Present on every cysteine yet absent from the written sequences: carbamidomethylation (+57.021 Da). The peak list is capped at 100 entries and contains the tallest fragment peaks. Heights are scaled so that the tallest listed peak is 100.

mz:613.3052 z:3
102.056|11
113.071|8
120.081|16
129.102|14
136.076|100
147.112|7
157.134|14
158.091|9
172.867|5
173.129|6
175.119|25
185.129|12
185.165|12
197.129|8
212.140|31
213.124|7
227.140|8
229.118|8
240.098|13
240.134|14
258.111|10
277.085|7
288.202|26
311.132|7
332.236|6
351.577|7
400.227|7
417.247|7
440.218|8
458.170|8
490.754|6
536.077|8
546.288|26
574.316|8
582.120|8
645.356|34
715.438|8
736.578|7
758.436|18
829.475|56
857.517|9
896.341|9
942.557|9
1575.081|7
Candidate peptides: {"EQAM[Oxidation]EQYIALVEELR": 0.99}
Elemental formula: C79H128N20O28S
Calculated mass: 1836.8928 Da
Explained intensity: 65%
Backbone bonds with an ion: 9 of 14
Source protein: Acyl-CoA-binding protein (H16_A2119, Q0K9V3)
Residues: 70-84
Neutral mass: 1836.894 Da
Order not shown by the fragments: E1-Q2, A3-Y7
What each peak is: Y immonium at 136.076; y7 at 829.475; y5 at 645.356; y4 at 546.288; y2 at 288.202; y1 at 175.119; y6 at 758.436; IA-CO internal at 157.134; b2-H2O at 240.098; IA internal at 185.129; a1 at 102.056; b2 at 258.111; b7 at 896.341; y8 at 942.557; y1-NH3 at 158.091; b4-H2O at 458.170; VE internal at 229.118; y3 at 417.247; M[Oxidation]E internal at 277.085; b3-H2O at 311.132

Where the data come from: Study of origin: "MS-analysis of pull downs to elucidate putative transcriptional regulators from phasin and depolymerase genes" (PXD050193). organism=Cupriavidus necator H16. The sample: strain: Re2058/pCB113 (derived from H16); material: promoter pull-down eluate from crude protein extract; medium: mineral salts medium with canola oil and urea; treatment: promoter DNA pull-down. Digest: trypsin. The mass spectrometer was Q Exactive HF. Processing: isotope clusters collapsed and converted to charge 1; other peaks left as measured.